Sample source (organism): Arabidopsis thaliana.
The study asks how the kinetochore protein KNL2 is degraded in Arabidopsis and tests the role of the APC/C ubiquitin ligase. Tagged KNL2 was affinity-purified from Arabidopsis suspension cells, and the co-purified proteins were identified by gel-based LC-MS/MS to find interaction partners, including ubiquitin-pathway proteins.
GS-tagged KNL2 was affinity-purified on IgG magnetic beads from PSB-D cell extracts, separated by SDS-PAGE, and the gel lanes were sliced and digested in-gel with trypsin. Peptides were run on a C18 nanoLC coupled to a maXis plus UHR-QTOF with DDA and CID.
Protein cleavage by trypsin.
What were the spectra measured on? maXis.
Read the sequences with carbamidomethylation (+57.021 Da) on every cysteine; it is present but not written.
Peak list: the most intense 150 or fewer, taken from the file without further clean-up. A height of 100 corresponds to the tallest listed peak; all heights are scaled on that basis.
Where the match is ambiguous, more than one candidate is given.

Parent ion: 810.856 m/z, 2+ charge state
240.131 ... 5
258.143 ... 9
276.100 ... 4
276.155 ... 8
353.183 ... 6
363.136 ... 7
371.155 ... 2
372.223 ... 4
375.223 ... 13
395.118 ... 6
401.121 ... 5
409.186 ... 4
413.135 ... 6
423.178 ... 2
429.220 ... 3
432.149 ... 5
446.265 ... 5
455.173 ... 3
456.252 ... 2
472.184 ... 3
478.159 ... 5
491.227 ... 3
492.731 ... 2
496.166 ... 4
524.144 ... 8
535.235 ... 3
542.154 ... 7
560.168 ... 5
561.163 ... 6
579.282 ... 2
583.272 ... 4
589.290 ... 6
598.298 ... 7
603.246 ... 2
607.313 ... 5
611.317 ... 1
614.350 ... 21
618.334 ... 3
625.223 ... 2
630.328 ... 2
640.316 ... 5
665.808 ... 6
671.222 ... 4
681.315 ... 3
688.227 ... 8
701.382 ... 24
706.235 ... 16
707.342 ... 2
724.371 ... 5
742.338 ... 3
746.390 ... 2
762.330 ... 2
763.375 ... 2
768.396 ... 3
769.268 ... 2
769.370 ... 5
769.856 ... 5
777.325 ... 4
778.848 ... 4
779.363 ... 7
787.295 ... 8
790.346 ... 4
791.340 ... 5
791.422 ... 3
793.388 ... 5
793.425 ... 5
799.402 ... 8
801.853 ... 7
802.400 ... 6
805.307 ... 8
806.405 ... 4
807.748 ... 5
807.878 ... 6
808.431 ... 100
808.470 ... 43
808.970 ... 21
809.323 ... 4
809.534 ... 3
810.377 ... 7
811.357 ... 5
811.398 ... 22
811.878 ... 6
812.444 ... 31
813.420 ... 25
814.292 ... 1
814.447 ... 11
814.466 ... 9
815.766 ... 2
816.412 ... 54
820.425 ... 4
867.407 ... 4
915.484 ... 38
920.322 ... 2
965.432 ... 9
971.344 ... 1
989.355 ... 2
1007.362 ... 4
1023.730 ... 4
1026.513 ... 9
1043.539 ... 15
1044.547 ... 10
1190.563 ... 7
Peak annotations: 816.412 -> y8; 915.484 -> y9; 701.382 -> y7; 614.350 -> y6; 706.235 -> b6; 1043.539 -> y10; 375.223 -> y3; 1044.547 -> y10 isotope; 1026.513 -> y10-NH3; 258.143 -> y2-H2O; 787.295 -> b7-H2O; 805.307 -> b7; 688.227 -> b6-H2O; 276.155 -> y2; 801.853 -> prec-H2O++; 1190.563 -> y11; 413.135 -> b4-H2O; 478.159 -> internal-DSM(ox)Q; 560.168 -> b5-H2O; 446.265 -> y4; 1007.362 -> b9; 371.155 -> internal-DSPA; 989.355 -> b9-H2O; 920.322 -> b8
Proposed peptide: (ac)-EGDSM(ox)QVDSPAAVEK (tentative, 60%)
Measured neutral mass: 1619.697 Da